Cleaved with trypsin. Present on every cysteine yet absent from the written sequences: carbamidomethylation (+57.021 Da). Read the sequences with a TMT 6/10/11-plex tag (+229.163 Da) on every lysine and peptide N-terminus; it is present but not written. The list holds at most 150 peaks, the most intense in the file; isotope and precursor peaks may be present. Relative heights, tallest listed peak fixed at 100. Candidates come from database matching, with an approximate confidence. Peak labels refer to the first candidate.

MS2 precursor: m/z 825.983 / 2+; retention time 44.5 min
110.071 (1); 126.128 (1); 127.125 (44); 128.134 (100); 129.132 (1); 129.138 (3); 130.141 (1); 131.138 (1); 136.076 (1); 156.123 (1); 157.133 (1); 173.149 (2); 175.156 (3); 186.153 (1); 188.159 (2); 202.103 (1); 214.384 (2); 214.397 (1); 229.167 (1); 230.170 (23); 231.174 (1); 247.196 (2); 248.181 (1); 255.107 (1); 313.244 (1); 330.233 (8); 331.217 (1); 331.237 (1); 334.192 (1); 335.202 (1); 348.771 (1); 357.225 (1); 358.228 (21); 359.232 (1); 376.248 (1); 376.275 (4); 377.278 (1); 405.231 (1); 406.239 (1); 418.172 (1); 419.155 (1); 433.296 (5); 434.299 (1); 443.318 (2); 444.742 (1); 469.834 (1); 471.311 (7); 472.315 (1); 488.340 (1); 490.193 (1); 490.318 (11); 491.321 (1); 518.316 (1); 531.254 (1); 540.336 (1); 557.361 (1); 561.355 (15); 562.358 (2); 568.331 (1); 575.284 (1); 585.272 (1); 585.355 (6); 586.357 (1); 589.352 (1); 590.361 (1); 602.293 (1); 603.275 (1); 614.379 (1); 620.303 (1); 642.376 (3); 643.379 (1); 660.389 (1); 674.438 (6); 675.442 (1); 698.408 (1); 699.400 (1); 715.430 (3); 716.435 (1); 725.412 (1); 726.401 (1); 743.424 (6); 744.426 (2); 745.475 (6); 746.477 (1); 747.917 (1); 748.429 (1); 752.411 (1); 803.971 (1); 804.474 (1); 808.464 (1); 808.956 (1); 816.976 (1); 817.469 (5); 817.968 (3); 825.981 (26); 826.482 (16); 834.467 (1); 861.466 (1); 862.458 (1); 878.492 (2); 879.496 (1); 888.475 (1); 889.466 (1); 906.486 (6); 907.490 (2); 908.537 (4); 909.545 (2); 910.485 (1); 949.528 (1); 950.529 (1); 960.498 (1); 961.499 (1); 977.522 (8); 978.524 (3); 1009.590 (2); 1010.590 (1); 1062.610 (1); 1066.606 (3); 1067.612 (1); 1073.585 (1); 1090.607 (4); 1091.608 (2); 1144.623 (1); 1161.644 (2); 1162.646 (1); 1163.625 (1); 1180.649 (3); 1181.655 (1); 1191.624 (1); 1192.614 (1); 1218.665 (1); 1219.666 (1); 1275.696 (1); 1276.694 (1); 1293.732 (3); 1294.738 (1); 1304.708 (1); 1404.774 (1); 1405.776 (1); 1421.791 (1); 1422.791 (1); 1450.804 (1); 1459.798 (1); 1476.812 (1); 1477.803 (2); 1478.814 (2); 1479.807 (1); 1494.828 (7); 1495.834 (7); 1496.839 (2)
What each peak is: [(126.13, "reporter ion"), (127.13, "reporter ion"), (128.13, "reporter ion"), (129.13, "reporter ion"), (129.14, "reporter ion"), (130.14, "reporter ion"), (131.14, "reporter ion"), (136.08, "immonium Y"), (230.17, "whole tag"), (231.17, "whole tag iso1"), (330.23, "a1"), (331.24, "a1 iso1"), (358.23, "b1"), (359.23, "b1 iso1"), (376.28, "y1"), (377.28, "y1 iso1"), (433.30, "y2"), (434.30, "y2 iso1"), (443.32, "a2"), (471.31, "b2"), (472.32, "b2 iso1"), (490.32, "y3"), (491.32, "y3 iso1"), (557.36, "a3"), (561.36, "y4"), (562.36, "y4 iso1"), (568.33, "b3-NH3"), (585.36, "b3"), (586.36, "b3 iso1"), (614.38, "a4"), (642.38, "b4"), (643.38, "b4 iso1"), (674.44, "y5"), (675.44, "y5 iso1"), (715.43, "a5"), (716.44, "a5 iso1"), (725.41, "b5-H2O"), (726.40, "b5-NH3"), (743.42, "b5"), (744.43, "b5 iso1"), (745.48, "y6"), (746.48, "y6 iso1"), (816.98, "p-H2O(2+)"), (817.47, "p-NH3(2+)"), (817.97, "p-NH3(2+) iso1"), (825.98, "p(2+)"), (826.48, "p(2+) iso1"), (878.49, "a6"), (879.50, "a6 iso1"), (888.48, "b6-H2O"), (889.47, "b6-NH3"), (906.49, "b6"), (907.49, "b6 iso1"), (908.54, "y7"), (909.55, "y7 iso1"), (949.53, "a7"), (950.53, "a7 iso1"), (960.50, "b7-NH3"), (961.50, "b7-NH3 iso1"), (977.52, "b7"), (978.52, "b7 iso1"), (1009.59, "y8"), (1010.59, "y8 iso1"), (1062.61, "a8"), (1066.61, "y9"), (1067.61, "y9 iso1"), (1073.59, "b8-NH3"), (1090.61, "b8"), (1091.61, "b8 iso1"), (1144.62, "b9-NH3"), (1161.64, "b9"), (1162.65, "b9 iso1"), (1163.63, "y10-NH3"), (1180.65, "y10"), (1181.66, "y10 iso1"), (1218.67, "b10"), (1219.67, "b10 iso1"), (1275.70, "b11"), (1293.73, "y11"), (1294.74, "y11 iso1")]
Likeliest peptide: QLNGTYAIAGGK [99%]
Modifications: only the fixed ones
Bond coverage: 11 of 11
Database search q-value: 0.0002
Protein match: Tyrosine-protein kinase ZAP-70 (ZAP70, P43403)
Location: 64-75
Taxon: Homo sapiens
Neutral mass: 1649.951 Da